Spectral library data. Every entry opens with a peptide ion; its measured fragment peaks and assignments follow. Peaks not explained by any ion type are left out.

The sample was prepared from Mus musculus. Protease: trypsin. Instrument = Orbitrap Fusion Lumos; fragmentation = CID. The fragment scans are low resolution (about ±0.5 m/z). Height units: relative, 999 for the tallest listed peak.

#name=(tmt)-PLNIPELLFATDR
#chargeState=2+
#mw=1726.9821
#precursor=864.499
412.37 ... 90 <a_2>
440.37 ... 92 <b_2>
526.20 ... 66 <a_3>
554.32 ... 639 <b_3>
555.21 ... 77 <b_3 isotope>
639.40 ... 202 <a_4>
667.30 ... 558 <b_4>
835.42 ... 127 <y_7>
836.34 ... 88 <y_7 isotope>
855.89 ... 500 <precursor-H2O++>
893.58 ... 179 <b_6>
964.32 ... 97 <y_8>
1006.50 ... 191 <b_7>
1061.43 ... 999 <y_9>
1119.66 ... 186 <b_8>
1174.69 ... 227 <y_10>
1266.61 ... 108 <b_9>
1288.69 ... 174 <y_11>
1401.95 ... 97 <y_12>
1553.91 ... 377 <b_12>
1554.93 ... 68 <b_12 isotope>
How sure: 99%

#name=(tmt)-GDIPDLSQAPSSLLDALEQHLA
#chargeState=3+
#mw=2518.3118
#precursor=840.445
340.16 ... 118 <y_3>
402.21 ... 99 <b_2>
515.23 ... 443 <b_3>
516.33 ... 124 <b_3 isotope>
563.99 ... 999 <b_9++>
579.22 ... 156 <y_5-H2O>
597.30 ... 524 <y_5>
598.29 ... 190 <y_5 isotope>
690.33 ... 105 <b_12-H2O++>
697.34 ... 470 <y_13++>
710.23 ... 165 <y_6>
711.22 ... 100 <y_6 isotope>
727.30 ... 411 <b_5>
733.05 ... 218 <y_14++>
747.09 ... 561 <b_13-H2O++>
756.09 ... 231 <b_13++>
812.82 ... 453 <b_14++>
896.37 ... 312 <y_8>
905.83 ... 736 <b_16++>
962.41 ... 875 <b_17++>
1009.44 ... 301 <y_9>
1010.39 ... 183 <y_9 isotope>
1055.49 ... 271 <b_8>
1056.48 ... 201 <b_8 isotope>
1126.47 ... 606 <b_9>
1393.72 ... 287 <y_13>
1394.72 ... 282 <y_13 isotope>
How sure: 99%

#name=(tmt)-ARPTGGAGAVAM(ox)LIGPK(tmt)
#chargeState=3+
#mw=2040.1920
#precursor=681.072
376.38 ... 84 <y_1 or b_6-H2O++>
473.30 ... 430 <y_2>
474.15 ... 31 <y_2 isotope>
484.78 ... 55 <b_9++>
512.23 ... 37 <y_3-H2O>
530.33 ... 772 <y_3>
531.33 ... 68 <y_3 isotope>
534.37 ... 136 <b_10++>
569.80 ... 232 <b_11++>
643.35 ... 997 <y_4 or b_12++>
665.66 ... 22 <y_12++>
699.84 ... 653 <b_13++>
756.45 ... 999 <y_5>
757.51 ... 23 <y_5 isotope>
784.92 ... 586 <b_15++>
840.61 ... 26 <b_7>
903.48 ... 31 <y_6>
968.38 ... 37 <b_9>
1067.59 ... 40 <b_10>
1138.68 ... 42 <b_11>
1285.73 ... 30 <b_12>
How sure: 99%

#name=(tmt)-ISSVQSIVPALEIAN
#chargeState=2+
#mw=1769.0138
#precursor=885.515
446.21 ... 21 <y_4>
616.28 ... 26 <b_4>
709.23 ... 26 <y_7-H2O>
727.32 ... 744 <y_7>
728.28 ... 54 <y_7 isotope>
744.35 ... 40 <b_5>
745.18 ... 10 <b_5 isotope>
826.47 ... 373 <y_8>
926.45 ... 29 <b_7-H2O>
944.53 ... 415 <b_7>
1043.64 ... 999 <b_8>
1211.60 ... 31 <b_10>
1325.00 ... 68 <b_11>
1427.82 ... 27 <y_14>
1453.90 ... 40 <b_12>
1455.01 ... 10 <b_12 isotope>
How sure: 99%